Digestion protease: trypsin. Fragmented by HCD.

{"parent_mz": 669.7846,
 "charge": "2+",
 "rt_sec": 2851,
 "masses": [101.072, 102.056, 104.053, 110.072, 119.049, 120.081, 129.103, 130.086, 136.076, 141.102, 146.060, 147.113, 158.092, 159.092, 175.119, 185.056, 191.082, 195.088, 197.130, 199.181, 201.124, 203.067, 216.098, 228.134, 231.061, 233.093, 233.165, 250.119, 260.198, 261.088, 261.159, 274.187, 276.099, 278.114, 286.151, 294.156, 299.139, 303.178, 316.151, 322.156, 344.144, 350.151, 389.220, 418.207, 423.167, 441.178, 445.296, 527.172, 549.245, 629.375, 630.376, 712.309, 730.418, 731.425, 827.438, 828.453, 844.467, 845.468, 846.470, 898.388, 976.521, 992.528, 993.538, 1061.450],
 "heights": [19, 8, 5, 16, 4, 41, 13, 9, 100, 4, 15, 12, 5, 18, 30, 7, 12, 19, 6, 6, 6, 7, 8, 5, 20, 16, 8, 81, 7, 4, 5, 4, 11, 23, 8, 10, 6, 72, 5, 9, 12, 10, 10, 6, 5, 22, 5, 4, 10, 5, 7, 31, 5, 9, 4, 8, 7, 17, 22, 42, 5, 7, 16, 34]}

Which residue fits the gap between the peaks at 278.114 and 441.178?
The peaks are 163.064 apart, matching tyrosine (Y) with residue mass 163.063.

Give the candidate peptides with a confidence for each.
NYYWYMDQR (near certain)

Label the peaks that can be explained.
136.076 (imm(Y)), 250.119 (a2+), 303.178 (y2+), 898.388 (y6+), 1061.450 (y7+), 712.309 (y5+), 175.119 (y1+), 278.114 (b2+), 441.178 (b3+), 101.072 (imm(Q)), 159.092 (imm(W)), 350.151 (YW internal), 549.245 (y4+), 322.156 (YW-CO internal), 286.151 (y2-NH3+), 418.207 (y3+), 158.092 (y1-NH3+), 104.053 (imm(M)), 423.167 (b3-H2O+), 261.088 (b2-NH3+)